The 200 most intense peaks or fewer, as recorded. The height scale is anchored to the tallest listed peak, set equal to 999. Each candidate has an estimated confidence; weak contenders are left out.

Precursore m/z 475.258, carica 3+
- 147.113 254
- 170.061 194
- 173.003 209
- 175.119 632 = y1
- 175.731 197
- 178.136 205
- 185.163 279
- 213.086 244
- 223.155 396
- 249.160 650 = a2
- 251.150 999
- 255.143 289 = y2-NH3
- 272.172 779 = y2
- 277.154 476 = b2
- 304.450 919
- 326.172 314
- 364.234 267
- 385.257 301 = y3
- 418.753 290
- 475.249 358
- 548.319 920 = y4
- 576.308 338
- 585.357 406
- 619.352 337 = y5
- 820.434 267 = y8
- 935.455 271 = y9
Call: IYLVDSGGAYLPR
P(correct): 0.99
Runners-up: none
Modifications: none; Theoretical neutral mass: 1422.7507 Da; Share of listed intensity explained: 46%; Bond coverage: 8 of 12; Protein: Methylcrotonoyl-CoA carboxylase beta chain, mitochondrial (MCCC2, Q9HCC0); Species: Homo sapiens; Observed mass: 1422.752 Da; Residues the ladder does not order: I1-Y2, L3-V4, S6-G8

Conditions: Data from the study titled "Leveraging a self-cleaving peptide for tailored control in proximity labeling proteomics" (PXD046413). Sampled organism(s): Homo sapiens. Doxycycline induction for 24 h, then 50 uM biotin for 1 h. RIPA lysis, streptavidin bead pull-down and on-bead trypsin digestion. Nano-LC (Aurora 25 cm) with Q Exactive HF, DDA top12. Experimental condition: material: cells; extract: streptavidin pull-down of biotinylated proteins. The proteins were cleaved with trypsin. Acquired on Q Exactive HF. Processing: isotope clusters collapsed and converted to charge 1; other peaks left as measured.